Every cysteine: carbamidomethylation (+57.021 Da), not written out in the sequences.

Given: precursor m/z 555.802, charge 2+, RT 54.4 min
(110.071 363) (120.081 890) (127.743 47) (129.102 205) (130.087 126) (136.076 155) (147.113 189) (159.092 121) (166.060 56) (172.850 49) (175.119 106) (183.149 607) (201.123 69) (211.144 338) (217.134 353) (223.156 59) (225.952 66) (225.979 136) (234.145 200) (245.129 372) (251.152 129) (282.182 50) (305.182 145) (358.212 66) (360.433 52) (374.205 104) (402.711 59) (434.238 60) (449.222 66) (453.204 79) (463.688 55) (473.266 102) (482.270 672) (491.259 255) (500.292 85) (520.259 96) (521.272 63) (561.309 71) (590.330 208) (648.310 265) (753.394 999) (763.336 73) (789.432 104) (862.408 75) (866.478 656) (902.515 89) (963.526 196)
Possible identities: {"FPIYVWASK": "99%"}
Monoisotopic mass: 1109.5910 Da
Share of listed intensity explained: 77%
Bond coverage: 8 of 8
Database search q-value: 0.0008
Observed mass: 1109.589 Da
Marked peaks:
mz,ion
120.081,Imm-F
129.102,y1-H2O
130.087,y1-NH3
136.076,Imm-Y
147.113,y1
159.092,Imm-W
183.149,int(PI-CO)
211.144,int(PI)
217.134,a2
234.145,y2
245.129,b2
305.182,y3
358.212,b3
374.205,int(PIY)
449.222,int(YVW)
473.266,y8-H2O²⁺
482.270,y8²⁺
491.259,y4
520.259,int(YVWA)
521.272,b4
590.330,y5
753.394,y6
866.478,y7
963.526,y8

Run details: The sample derives from Scophthalmus maximus. The sample: material: liver lipid droplets; time: 48 hours post-injection; treatment: PBS injection (control). For digestion, trypsin was used. The measurements used Q Exactive HF as the mass spectrometer and HCD for fragmentation.